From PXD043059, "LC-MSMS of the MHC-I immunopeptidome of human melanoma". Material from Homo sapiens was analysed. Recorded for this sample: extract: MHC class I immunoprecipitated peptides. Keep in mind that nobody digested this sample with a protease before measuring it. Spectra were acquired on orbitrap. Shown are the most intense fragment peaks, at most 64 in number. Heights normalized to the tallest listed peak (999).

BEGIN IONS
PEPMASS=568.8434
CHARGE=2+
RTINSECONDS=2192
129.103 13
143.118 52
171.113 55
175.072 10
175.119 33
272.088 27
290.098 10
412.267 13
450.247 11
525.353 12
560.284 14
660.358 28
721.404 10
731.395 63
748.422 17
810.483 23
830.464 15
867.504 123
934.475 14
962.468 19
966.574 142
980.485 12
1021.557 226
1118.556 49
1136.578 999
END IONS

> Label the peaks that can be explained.
412.267	y3 +HKK
525.353	y4 +I
810.483	y7 +GLD
867.504	y8 +G
966.574	y9 +V
171.113	b2 +AV
129.103	y1-H2O
143.118	a2

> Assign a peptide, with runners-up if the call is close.
  AVVGGLDIHKK [very high]
Probable co-eluting peptide: DSSVAARFQR, 2+, precursor 568.79. Ions: y1 175.119, b3 290.098, y3 450.247, y6 748.422, b9 962.468, y9 1021.557